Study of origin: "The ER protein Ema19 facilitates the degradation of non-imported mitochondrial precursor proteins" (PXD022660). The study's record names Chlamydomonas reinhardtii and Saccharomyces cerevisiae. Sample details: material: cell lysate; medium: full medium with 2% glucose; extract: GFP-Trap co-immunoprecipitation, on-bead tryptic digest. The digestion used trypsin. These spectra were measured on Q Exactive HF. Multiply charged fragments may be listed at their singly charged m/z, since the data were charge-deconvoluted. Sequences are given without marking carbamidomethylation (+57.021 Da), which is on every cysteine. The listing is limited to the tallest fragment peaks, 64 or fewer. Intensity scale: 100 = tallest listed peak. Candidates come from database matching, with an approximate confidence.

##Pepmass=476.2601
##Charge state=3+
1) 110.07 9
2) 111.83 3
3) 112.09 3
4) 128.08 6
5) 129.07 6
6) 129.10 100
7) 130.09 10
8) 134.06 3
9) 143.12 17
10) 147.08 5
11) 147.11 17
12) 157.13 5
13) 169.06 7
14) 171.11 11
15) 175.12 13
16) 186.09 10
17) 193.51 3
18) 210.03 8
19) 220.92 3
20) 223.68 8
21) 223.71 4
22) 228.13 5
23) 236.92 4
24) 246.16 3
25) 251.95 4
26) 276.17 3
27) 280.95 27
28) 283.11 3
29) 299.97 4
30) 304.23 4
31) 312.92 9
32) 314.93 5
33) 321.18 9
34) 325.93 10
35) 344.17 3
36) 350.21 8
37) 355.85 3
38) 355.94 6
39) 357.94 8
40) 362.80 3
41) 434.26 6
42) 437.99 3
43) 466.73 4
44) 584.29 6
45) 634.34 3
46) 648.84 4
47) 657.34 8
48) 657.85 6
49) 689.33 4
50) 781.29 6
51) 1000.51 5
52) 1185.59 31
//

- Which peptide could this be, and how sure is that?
  1. LKGQEGDHKLSSK, very high

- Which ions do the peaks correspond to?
  110.07 = imm H | 129.10 = y1-H2O | 130.09 = y1-NH3 | 147.11 = y1 | 321.18 = y3 | 350.21 = y6++ | 434.26 = y4 | 584.29 = y11-H2O++ | 657.34 = y12++ | 1000.51 = y9 | 1185.59 = y11